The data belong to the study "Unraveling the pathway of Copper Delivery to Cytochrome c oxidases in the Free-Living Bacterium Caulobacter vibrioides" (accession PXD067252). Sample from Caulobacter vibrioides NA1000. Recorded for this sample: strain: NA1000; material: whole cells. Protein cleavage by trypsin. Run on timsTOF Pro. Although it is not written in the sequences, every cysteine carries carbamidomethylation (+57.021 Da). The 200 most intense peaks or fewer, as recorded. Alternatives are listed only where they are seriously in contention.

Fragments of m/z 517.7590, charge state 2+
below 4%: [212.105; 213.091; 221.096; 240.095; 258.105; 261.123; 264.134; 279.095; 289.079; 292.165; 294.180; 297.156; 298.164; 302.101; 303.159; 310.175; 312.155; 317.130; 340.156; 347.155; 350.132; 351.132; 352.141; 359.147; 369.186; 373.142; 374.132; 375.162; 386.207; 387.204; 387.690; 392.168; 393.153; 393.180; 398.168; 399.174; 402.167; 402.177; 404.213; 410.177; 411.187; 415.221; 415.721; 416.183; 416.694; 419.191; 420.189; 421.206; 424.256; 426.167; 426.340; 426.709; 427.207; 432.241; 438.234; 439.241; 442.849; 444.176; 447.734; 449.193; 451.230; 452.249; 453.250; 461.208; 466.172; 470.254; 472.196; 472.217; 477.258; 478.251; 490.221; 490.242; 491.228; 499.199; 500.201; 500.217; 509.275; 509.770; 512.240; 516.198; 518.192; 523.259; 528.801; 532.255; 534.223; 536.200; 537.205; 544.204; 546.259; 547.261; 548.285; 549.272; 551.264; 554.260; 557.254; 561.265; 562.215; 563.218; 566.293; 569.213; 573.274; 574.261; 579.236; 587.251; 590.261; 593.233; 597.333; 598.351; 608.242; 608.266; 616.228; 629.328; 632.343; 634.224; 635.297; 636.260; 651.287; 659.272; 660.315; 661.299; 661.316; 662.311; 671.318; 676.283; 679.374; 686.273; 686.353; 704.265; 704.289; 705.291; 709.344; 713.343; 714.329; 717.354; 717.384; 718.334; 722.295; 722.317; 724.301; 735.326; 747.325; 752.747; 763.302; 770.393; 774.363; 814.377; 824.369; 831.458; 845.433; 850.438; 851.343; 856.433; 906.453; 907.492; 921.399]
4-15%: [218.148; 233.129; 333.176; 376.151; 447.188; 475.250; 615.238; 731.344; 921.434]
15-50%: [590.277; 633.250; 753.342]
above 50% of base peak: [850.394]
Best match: IAPYDAADAK, 99%
Modified residues: none
Chemical formula: C46H71N11O16
Precursor error: -4.4 ppm
Matched intensity: 62%
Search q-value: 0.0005
Species: Caulobacter vibrioides
Neutral mass: 1033.503 Da
Termini: one end was not made by the enzyme
Annotation: 218.148 -> y2, 233.129 -> int(PY-CO), 261.123 -> int(PY), 279.095 -> int(YD), 333.176 -> y3, 350.132 -> int(YDA), 351.132 -> int(YDA) isotope, 376.151 -> int(PYD), 386.207 -> y4-H2O, 404.213 -> y4, 416.694 -> y8-H2O++, 447.188 -> int(APYD), 475.250 -> y5, 590.277 -> y6, 633.250 -> int(PYDAAD), 735.326 -> y7-H2O, 753.342 -> y7, 850.394 -> y8, 921.434 -> y9